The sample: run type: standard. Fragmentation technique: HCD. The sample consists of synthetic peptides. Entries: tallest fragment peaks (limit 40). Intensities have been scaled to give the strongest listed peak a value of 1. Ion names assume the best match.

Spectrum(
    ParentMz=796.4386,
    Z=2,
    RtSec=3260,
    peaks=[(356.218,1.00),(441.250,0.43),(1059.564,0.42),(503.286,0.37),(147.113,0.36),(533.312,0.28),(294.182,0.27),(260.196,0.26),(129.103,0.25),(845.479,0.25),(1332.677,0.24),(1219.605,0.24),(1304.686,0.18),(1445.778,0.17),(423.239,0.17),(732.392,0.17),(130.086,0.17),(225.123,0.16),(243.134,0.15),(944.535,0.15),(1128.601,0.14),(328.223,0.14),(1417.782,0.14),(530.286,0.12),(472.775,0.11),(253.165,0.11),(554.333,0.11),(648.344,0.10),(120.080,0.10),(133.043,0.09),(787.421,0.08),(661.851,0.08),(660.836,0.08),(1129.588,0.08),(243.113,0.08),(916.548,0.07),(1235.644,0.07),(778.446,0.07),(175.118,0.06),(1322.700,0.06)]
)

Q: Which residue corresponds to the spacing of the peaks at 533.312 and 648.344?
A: The two peaks differ by 115.032; this matches aspartate (D), residue mass 115.027.

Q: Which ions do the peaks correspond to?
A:
* 147.11 = y1 +K
* 260.20 = y2 +L
* 533.31 = y4 +C(+57.02)L
* 648.34 = y5 +D
* 1235.64 = y10
* 1322.70 = y11 +S
* 661.85 = y11^2+
* 732.39 = b6
* 845.48 = b7 +L
* 423.24 = b7^2+
* 944.54 = b8 +V
* 472.78 = b8^2+
* 1059.56 = b9 +D
* 530.29 = b9^2+
* 1219.61 = b10 +C(+57.02)
* 1332.68 = b11 +L
* 1445.78 = b12 +L
* 129.10 = y1-H2O
* 130.09 = y1-NH3
* 1304.69 = y11-H2O
* 253.17 = b2-NH3
* 916.55 = a8
* 787.42 = p-H2O^2+
* 120.08 = imm F
* 133.04 = imm C(cam)

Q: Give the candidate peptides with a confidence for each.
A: LRSPMFLVDC(+57.02)LLK (prob. 0.99)

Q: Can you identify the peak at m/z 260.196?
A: Ion: y2. m/z: 260.196. Corresponds to the last 2 residues (LK), charge 1+.

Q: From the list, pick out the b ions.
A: b6, b7, b8, b9, b10, b11 and b12.